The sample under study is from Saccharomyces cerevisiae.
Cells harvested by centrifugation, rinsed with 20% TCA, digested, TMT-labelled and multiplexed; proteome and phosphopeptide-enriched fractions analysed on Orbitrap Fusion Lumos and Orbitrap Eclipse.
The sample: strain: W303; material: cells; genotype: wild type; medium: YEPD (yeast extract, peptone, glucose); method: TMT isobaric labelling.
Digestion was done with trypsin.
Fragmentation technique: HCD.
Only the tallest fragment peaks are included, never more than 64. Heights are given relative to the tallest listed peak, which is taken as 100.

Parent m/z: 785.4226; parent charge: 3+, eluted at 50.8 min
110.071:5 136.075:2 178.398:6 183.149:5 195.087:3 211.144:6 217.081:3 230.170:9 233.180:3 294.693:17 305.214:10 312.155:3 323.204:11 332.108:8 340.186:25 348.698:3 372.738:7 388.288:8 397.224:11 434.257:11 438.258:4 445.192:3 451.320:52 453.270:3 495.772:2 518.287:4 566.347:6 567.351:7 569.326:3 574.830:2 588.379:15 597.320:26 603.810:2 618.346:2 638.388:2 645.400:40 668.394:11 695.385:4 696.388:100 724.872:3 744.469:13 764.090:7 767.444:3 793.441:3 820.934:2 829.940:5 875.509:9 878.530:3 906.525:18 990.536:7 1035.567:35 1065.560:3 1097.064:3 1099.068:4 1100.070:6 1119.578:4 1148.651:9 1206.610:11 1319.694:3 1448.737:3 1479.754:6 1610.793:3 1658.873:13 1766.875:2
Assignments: 451.320 y1; 588.379 y2; 294.693 y2^2; 645.400 y3; 323.204 y3^2; 744.469 y4; 372.738 y4^2; 875.509 y5; 438.258 y5^2; 990.536 y6; 495.772 y6^2; 1119.578 y7; 1206.610 y8; 603.810 y8^2; 1319.694 y9; 1448.737 y10; 724.872 y10^2; 1658.873 y12; 829.940 y12^2; 434.257 b1; 597.320 b2; 696.388 b3; 793.441 b4; 906.525 b5; 1035.567 b6; 1148.651 b7; 1479.754 b10; 1610.793 b11; 1766.875 b13; 820.934 y12-H2O^2; 569.326 a2; 668.394 a3; 878.530 a5; 183.149 internal-PI-CO; 195.087 internal-GH; 211.144 internal-PI; 217.081 internal-SE; 332.108 internal-SED; 340.186 internal-PIE; 445.192 internal-ISED; 453.270 internal-PIEI; 110.071 imm. H; 136.075 imm. Y; 305.214 intact tag
Peptide matches:
1. [TMTpro]-EYVPIEISEDMVGHK[TMTpro] [0.99]
Modifications: a TMTpro tag on the N-terminus and a TMTpro tag on K15 | Theoretical neutral mass: 2353.2485 Da | Precursor error: -1.1 ppm | Share of listed intensity explained: 85% | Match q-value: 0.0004 | From protein: Small ribosomal subunit protein uS19m (RSM19, P53733) | Protein positions: 58-72 | Taxon: Saccharomyces cerevisiae | Order not fixed by the main ion series: none